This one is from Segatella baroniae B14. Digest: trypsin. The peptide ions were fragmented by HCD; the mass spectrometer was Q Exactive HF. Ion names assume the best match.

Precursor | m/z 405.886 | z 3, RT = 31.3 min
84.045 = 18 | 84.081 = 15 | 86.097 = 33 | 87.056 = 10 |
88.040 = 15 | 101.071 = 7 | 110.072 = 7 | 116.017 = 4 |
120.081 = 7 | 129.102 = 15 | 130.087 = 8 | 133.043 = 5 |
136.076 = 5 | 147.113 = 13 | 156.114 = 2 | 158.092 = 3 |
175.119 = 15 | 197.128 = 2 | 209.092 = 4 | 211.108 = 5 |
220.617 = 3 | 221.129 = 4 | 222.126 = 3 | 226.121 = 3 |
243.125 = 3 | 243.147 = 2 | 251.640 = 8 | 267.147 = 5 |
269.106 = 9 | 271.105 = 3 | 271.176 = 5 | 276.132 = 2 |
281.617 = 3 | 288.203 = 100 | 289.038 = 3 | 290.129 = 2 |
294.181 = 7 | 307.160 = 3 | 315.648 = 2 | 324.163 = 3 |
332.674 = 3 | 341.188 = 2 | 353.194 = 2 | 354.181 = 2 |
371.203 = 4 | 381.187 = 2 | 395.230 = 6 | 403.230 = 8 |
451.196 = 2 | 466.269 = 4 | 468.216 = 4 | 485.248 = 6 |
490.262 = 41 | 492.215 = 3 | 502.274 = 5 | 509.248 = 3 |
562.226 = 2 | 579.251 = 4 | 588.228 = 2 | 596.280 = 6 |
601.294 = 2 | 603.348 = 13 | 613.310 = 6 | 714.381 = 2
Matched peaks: y1 175.119; y2 288.203; y3 403.230; y4 490.262; y5 603.348; b2 243.147; b3 371.203; b4 485.248; b4++ 243.125; b5 613.310; b5++ 307.160; y1-NH3 158.092; y2-NH3 271.176; y6-NH3 714.381; b2-NH3 226.121; b3-H2O 353.194; b3-NH3 354.181; b4-NH3 468.216; b5-NH3 596.280; a1 87.056; Q-NH3 immonium 84.045; K-NH3 immonium 84.081; L/I immonium 86.097; D immonium 88.040; Q immonium 101.071
Leading candidate: NKQNQLSDIR (99%)
Modified residues: none
Formula: C49H86N18O18
Calculated mass: 1214.6367 Da
Intensity explained: 65%
Backbone bonds with an ion: 8 of 9
From protein: Beta-galactosidase (PBR_1723, D8DW02)
Protein positions: 247-256
Organism: Segatella baroniae